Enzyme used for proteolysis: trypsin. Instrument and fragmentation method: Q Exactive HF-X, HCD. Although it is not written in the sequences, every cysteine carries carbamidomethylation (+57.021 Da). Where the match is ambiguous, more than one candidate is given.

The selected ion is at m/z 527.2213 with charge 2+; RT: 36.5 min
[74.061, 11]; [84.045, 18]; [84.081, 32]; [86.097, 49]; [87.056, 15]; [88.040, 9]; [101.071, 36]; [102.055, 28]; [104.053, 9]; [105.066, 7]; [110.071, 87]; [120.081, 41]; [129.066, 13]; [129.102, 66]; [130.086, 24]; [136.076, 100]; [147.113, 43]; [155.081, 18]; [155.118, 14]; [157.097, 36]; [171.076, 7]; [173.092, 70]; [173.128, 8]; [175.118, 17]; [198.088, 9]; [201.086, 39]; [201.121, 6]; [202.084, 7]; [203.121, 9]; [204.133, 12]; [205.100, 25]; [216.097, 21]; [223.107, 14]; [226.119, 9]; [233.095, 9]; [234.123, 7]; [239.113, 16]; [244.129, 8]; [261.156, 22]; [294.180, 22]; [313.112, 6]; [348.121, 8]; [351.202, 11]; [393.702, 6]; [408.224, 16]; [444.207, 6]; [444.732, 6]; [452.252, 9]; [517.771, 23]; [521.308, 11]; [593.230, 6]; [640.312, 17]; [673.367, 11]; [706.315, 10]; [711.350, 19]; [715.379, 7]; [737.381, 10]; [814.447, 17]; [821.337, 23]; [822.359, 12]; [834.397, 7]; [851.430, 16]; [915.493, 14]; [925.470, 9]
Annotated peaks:
y1 175.118
y4 593.230
y5 706.315
y6 821.337
b2 233.095
b3 348.121
a1 74.061
a2 205.100
imm. E-H2O 84.045
imm. L/I 86.097
imm. D 88.040
imm. E 102.055
imm. M 104.053
Plausible peptides: {"TMDLEECR": "strong"}
Mods: only the fixed ones
Formula: C40H68N12O17S2
Calculated monoisotopic mass: 1052.4267 Da
Matched intensity: 17%
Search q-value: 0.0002
Observed mass: 1052.428 Da
Residues whose order the peaks leave open: T1-M2, E5-C7